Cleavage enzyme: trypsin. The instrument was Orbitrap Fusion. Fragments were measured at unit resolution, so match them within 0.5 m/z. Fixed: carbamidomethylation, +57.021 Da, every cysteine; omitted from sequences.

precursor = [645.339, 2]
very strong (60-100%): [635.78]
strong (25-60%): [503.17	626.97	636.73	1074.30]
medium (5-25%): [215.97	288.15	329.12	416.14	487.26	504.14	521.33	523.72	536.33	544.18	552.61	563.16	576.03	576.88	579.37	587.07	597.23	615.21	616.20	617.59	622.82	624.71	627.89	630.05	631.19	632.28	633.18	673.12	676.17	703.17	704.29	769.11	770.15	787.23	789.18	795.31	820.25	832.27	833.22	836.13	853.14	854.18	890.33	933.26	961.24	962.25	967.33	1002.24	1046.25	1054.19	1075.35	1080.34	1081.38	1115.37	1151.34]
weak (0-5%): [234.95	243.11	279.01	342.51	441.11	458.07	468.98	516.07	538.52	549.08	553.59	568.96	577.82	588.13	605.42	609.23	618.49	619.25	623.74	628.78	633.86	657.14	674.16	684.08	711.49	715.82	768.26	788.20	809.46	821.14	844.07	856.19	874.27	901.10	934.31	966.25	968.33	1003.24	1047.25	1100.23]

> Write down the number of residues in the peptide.
11 amino acid residues.

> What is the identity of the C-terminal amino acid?
Arginine, i.e. R.

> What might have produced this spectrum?
TNLEEEASKLR
Match confidence: 98%

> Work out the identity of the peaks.
215.97 is b2, 329.12 is b3, 416.14 is y3, 441.11 is b4-NH3, 458.07 is b4, 503.17 is y4, 504.14 is y4 13C, 587.07 is b5, 588.13 is b5 13C, 703.17 is y6, 704.29 is y6 13C, 769.11 is b7-H2O, 787.23 is b7, 788.20 is b7 13C, 832.27 is y7, 833.22 is y7 13C, 856.19 is b8-H2O, 874.27 is b8, 961.24 is y8, 962.25 is y8 13C, 1002.24 is b9, 1003.24 is b9 13C, 1074.30 is y9, 1075.35 is y9 13C, 1115.37 is b10

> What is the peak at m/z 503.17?
m/z 503.17 corresponds to y4, i.e. the last 4 residues (SKLR), charge 1+.

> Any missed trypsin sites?
Missed cleavage count: 1; located after K9.